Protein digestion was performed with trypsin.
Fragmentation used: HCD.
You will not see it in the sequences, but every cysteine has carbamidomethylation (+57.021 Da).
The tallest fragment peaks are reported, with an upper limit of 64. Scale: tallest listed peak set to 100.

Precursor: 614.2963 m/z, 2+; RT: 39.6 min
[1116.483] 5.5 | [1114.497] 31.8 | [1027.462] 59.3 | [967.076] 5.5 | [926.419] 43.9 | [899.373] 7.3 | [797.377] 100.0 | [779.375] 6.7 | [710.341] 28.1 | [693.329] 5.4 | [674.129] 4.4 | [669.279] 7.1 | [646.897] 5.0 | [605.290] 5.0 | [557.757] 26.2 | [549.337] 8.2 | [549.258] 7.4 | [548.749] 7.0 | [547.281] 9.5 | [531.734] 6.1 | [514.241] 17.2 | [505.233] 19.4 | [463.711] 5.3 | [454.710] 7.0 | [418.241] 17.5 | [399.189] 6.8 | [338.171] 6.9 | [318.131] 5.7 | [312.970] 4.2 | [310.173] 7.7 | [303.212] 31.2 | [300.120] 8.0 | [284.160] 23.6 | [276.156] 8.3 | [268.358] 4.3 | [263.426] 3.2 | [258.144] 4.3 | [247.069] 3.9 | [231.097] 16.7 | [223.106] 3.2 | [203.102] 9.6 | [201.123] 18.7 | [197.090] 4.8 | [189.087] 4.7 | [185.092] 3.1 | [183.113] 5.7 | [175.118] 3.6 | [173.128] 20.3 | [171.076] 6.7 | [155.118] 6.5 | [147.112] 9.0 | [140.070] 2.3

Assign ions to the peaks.
y1 147.112, int ST-H2O 171.076, a2 173.128, b2-H2O 183.113, int ST 189.087, b2 201.123, int TE-CO 203.102, int TE 231.097, b3-H2O 284.160, int STE-H2O 300.120, y2 303.212, int STE 318.131, y6++ 399.189, y3 418.241, y7-H2O++ 454.710, y7++ 463.711, y8-H2O++ 505.233, y8++ 514.241, y4 547.281, y9-H2O++ 548.749, y9++ 557.757, precursor-H2O++ 605.290, y5 710.341, y6-H2O 779.375, y6 797.377, y7 926.419, y8 1027.462, y9 1114.497

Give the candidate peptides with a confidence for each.
LSTESYEDRK [confident, 99%]

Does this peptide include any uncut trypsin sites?
1 (after R9).

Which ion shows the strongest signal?
The ion y6 accounts for m/z 797.377: the last 6 residues (SYEDRK), charge 1+.